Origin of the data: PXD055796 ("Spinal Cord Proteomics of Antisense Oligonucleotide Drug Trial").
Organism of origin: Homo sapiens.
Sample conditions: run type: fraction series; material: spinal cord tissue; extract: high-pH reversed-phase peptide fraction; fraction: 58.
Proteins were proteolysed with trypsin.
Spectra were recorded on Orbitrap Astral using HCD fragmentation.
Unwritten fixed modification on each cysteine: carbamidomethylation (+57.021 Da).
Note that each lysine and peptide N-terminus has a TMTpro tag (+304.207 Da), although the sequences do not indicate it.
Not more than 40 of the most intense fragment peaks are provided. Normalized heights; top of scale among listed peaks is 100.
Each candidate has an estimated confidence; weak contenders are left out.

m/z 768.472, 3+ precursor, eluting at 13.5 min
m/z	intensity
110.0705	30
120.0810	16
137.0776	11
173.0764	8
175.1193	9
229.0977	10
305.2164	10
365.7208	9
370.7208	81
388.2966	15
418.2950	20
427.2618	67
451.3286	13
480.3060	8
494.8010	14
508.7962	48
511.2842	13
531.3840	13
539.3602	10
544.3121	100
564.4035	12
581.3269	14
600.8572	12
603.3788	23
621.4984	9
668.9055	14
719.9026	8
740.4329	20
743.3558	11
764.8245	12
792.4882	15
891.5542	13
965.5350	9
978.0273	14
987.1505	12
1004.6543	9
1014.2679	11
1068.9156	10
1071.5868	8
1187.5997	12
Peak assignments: y2 = 564.4035; y4 = 792.4882; y5 = 891.5542; y6 = 1004.6543; b3 = 603.3788; b4 = 740.4329; b4^2 = 370.7208; b5^2 = 427.2618; b6^2 = 508.7962; b7^2 = 544.3121; b8^2 = 600.8572; imm H = 110.0705; intact tag = 305.2164
Suggested sequence: GLQHLYALVLVNNKI, very strong, 98%
Molecular formula: C95[13C]14H181N23[15N]4O26; Monoisotopic mass: 2302.4022 Da; Explained intensity: 58%; Backbone bonds with an ion: 10 of 14; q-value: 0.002; Source protein: Biglycan (BGN, P21810); Protein positions: 112-126; Neutral mass: 2302.394 Da; Termini: one end was not made by the enzyme